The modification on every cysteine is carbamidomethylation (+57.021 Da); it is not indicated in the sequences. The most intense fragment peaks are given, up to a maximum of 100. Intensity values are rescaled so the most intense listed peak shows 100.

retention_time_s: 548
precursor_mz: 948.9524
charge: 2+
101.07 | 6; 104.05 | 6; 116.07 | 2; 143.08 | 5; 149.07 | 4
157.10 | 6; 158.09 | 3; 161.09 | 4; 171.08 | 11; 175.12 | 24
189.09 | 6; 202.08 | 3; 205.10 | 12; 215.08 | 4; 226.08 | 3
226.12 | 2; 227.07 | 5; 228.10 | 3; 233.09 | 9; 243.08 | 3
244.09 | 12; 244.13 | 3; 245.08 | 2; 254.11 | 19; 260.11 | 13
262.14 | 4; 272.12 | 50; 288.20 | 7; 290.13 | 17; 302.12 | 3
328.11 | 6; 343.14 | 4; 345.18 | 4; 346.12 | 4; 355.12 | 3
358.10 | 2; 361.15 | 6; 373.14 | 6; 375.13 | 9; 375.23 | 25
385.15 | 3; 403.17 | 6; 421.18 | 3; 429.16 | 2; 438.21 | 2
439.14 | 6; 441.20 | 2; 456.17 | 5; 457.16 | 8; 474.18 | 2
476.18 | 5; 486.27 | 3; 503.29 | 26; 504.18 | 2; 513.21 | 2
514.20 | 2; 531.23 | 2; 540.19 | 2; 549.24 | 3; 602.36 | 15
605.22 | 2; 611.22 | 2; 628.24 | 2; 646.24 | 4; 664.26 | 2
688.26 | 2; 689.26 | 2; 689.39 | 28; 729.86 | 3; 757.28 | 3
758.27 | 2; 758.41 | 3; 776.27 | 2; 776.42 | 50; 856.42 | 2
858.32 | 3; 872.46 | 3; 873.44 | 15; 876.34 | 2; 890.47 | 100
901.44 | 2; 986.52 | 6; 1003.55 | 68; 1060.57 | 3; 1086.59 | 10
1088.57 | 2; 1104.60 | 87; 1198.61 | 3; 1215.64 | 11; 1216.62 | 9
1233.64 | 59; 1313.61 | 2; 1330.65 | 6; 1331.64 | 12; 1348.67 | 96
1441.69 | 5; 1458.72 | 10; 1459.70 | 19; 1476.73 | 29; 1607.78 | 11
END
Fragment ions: y1 (175.12), y2 (288.20), y3 (375.23), y4 (503.29), y5 (602.36), y6 (689.39), y7 (776.42), y8 (890.47), y9 (1003.55), y10 (1104.60), y11 (1233.64), y12 (1348.67), y13 (1476.73), y14 (1607.78), b2 (189.09), b3 (290.13), b4 (421.18), b5 (549.24), b6 (664.26), y1-NH3 (158.09), y4-NH3 (486.27), y7-H2O (758.41), y8-H2O (872.46), y8-NH3 (873.44), y9-NH3 (986.52), y10-H2O (1086.59), y11-H2O (1215.64), y11-NH3 (1216.62), y12-H2O (1330.65), y12-NH3 (1331.64), y13-H2O (1458.72), y13-NH3 (1459.70), y13-H2O^2 (729.86), b2-H2O (171.08), b3-H2O (272.12), b4-H2O (403.17), b5-H2O (531.23), b6-H2O (646.24), b7-NH3 (776.27), b8-H2O (876.34), a2 (161.09), a3 (262.14), internal-NS (202.08), internal-TM-CO (205.10), internal-TM-H2O (215.08), internal-DE-H2O (227.07), internal-TM (233.09), internal-QD (244.09), internal-DE (245.08), internal-MQ (260.11), internal-DET-H2O (328.11), internal-TMQ-H2O (343.14), internal-DET (346.12), internal-QDE-H2O (355.12), internal-TMQ (361.15), internal-QDE (373.14), internal-MQD (375.13), internal-QDET (474.18), internal-TMQD (476.18), internal-MQDE (504.18), imm(Q) (101.07), imm(M) (104.05)
ID: TSTMQDETLNSSVQSIR
Confidence in the match: 99%
Alternatives: -
Mods: none
Explained intensity: 88%
Bonds covered: 15 of 16
Neutral mass: 1895.890 Da

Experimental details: Digestion enzyme: trypsin. MS used: Orbitrap Fusion Lumos.